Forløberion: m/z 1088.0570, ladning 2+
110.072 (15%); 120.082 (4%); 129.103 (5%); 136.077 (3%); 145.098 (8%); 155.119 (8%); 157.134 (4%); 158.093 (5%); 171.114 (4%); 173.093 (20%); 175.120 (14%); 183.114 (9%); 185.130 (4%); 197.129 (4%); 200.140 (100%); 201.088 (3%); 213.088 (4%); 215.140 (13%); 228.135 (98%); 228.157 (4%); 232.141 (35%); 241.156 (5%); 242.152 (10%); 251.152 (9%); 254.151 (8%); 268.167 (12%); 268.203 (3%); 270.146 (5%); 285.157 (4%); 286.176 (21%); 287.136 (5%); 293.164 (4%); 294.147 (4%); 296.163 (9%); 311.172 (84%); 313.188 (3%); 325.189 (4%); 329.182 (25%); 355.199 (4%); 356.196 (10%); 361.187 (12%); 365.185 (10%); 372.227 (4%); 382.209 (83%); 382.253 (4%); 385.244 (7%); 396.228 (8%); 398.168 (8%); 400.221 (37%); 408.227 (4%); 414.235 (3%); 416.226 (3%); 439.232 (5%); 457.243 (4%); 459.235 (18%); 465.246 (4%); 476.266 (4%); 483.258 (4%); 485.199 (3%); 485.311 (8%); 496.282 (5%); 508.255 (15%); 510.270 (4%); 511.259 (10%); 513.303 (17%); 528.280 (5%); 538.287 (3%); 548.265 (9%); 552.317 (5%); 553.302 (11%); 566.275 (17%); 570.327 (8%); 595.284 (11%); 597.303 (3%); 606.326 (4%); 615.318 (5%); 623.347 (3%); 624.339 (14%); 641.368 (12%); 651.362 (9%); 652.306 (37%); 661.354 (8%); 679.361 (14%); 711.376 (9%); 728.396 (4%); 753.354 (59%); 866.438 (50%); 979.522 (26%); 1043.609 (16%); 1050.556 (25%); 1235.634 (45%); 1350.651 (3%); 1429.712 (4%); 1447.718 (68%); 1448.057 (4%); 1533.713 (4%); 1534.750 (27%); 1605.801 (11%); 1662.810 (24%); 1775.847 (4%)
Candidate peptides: {"NITALGASPDGQALLTGSFEGR": "99%"}
Precursor mass error: +1.2 ppm | Share of listed intensity explained: 78% | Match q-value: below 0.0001 | Taxon: Neurospora crassa | Measured neutral mass: 2174.099 Da
Annotation:
200.140: a2
228.135: b2
311.172: b3-H2O
382.209: b4-H2O
1447.718: y14
753.354: y7
866.438: y8
1235.634: y12
400.221: b4
652.306: y6
232.141: y2
1534.750: y15
979.522: y9
329.182: b3
1050.556: y10
1662.810: y17
286.176: ITA internal
173.093: TA internal
513.303: b5
508.255: y4
624.339: b7-NH3
175.120: y1
215.140: IT internal
268.167: ITA-H2O internal
641.368: b7
361.187: y3
553.302: b6-NH3
595.284: y5
1605.801: y16
242.152: ALG internal
711.376: b8-NH3
145.098: TA-CO internal
485.311: a5
570.327: b6
398.168: PDGQ internal
385.244: LLTG internal
496.282: b5-NH3
158.093: y1-NH3
552.317: b6-H2O
728.396: b8
120.082: immonium F
197.129: IT-H2O internal
213.088: PD internal
157.134: AL-CO internal
1429.712: y14-H2O
372.227: a4
185.130: AL internal
171.114: LG internal
623.347: b7-H2O
313.188: QAL internal

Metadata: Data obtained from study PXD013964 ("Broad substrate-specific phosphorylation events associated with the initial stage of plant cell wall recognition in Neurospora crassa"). The sample was obtained from Neurospora crassa. Conditions of this sample: strain: FGSC 2489; genotype: wild type; medium: Vogel's salts, pre-grown on 2% sucrose; treatment: cellobiose; dose: 0.5%; time: 2 minute. Cleaved with trypsin. Spectra were acquired on Q Exactive.